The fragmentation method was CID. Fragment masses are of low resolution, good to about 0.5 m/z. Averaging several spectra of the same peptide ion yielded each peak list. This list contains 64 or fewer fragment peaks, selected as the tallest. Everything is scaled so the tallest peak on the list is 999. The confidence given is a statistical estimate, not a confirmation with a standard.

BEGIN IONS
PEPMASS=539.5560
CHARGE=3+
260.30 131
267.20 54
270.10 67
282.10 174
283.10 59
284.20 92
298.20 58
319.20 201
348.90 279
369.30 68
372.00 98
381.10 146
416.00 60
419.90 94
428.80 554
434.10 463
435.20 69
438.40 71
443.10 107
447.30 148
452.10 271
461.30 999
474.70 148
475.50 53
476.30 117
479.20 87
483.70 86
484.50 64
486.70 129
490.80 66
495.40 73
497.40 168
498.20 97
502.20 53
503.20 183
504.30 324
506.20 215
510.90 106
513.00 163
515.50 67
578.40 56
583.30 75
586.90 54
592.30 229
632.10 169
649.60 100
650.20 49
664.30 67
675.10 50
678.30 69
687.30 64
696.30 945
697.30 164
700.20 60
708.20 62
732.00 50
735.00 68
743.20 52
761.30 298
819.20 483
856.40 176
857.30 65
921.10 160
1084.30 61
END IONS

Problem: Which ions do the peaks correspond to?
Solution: 267.20 y5^2; 319.20 y3; 348.90 y6^2; 381.10 b6^2; 419.90 y7-H2O^2; 428.80 y7^2; 434.10 y4; 435.20 y4 iso1; 452.10 b7-H2O^2; 461.30 b7^2; 503.20 b4; 583.30 b9-H2O^2; 592.30 b9^2; 632.10 b5; 649.60 b10^2 or y11-H2O^2; 678.30 y6-H2O; 696.30 y6; 697.30 y6 iso1; 700.20 b11^2; 743.20 b6-H2O; 761.30 b6; 856.40 y7; 857.30 y7 iso1; 1084.30 b8

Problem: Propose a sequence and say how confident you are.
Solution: YHSDEEC[Carbamidomethyl]YVDTAK, very strong, 99%

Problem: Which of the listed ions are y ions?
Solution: y3, y4, y5, y6 and y7.